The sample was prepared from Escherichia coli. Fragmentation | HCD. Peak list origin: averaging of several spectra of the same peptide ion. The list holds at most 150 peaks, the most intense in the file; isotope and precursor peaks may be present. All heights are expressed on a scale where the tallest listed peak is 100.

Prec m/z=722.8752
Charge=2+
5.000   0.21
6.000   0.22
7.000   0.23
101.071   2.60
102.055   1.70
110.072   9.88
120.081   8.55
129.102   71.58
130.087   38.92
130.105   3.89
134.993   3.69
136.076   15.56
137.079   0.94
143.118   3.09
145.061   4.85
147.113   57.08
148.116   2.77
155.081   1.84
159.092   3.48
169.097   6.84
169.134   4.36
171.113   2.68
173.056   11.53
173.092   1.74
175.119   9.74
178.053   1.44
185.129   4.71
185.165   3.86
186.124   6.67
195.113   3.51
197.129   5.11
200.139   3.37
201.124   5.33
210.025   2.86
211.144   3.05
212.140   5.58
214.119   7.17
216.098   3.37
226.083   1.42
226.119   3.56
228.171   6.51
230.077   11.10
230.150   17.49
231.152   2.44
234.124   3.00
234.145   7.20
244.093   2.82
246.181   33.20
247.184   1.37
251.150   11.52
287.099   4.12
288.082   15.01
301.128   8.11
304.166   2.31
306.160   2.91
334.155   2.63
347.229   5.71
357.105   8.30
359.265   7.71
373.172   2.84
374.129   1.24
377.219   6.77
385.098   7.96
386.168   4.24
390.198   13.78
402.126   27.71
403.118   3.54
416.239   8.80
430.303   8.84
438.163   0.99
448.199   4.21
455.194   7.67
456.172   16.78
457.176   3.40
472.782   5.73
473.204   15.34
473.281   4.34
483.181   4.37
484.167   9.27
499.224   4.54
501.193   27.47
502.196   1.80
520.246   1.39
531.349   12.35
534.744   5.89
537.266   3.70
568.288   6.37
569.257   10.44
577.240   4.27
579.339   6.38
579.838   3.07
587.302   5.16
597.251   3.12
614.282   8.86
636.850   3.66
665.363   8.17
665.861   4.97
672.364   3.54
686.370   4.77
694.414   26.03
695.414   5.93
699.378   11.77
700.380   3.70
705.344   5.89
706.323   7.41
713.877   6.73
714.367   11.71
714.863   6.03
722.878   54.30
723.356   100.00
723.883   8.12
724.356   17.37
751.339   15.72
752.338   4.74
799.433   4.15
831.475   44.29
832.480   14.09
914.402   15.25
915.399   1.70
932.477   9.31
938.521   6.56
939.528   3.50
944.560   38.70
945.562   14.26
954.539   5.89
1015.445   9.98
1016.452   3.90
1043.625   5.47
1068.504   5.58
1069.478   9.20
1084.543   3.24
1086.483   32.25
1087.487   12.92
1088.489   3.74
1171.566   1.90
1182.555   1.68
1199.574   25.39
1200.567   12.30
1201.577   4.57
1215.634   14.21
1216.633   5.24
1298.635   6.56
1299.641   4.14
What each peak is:
immonium H: 110.072
y1-H2O: 129.102
y1-NH3: 130.087
y1-H2O isotope: 130.105
immonium Y: 136.076
immonium Y isotope: 137.079
a2: 145.061
y1: 147.113
y1 isotope: 148.116
TA-H2O internal: 155.081
b2: 173.056
TA internal: 173.092
AL internal: 185.129
NV-CO internal: 186.124
NV internal: 214.119
y2-H2O: 228.171
DN internal: 230.077
y2: 246.181
y2 isotope: 247.184
LH internal: 251.150
GDN internal: 287.099
b3: 288.082
HY internal: 301.128
y3: 359.265
a4: 374.129
b4-NH3: 385.098
GDNV internal: 386.168
b4: 402.126
y7^2+: 416.239
y4: 430.303
y8^2+: 472.782
a5: 473.204
y8^2+ isotope: 473.281
b5-H2O: 483.181
b5-NH3: 484.167
b9-H2O^2+: 499.224
b5: 501.193
b5 isotope: 502.196
y5: 531.349
b10-H2O^2+: 534.744
y10^2+: 579.339
y10^2+ isotope: 579.838
b6-NH3: 597.251
b6: 614.282
y11^2+: 636.850
y12^2+: 665.363
y12^2+ isotope: 665.861
y6: 694.414
y6 isotope: 695.414
parent-H2O^2+: 713.877
parent-NH3^2+: 714.367
parent-NH3^2+ isotope: 714.863
parent^2+: 722.878
b7: 751.339
b7 isotope: 752.338
y7: 831.475
y7 isotope: 832.480
b8: 914.402
b8 isotope: 915.399
y8: 944.560
y8 isotope: 945.562
b9: 1015.445
b9 isotope: 1016.452
y9: 1043.625
b10: 1086.483
b10 isotope: 1087.487
b10 2nd isotope: 1088.489
a11: 1171.566
b11-NH3: 1182.555
b11: 1199.574
b11 isotope: 1200.567
b11 2nd isotope: 1201.577
b12: 1298.635
b12 isotope: 1299.641
Putative peptide: DGDNVLHYTALVK
How sure: 0.99
Calculated monoisotopic mass: 1443.7358 Da
Residues whose order the peaks leave open: none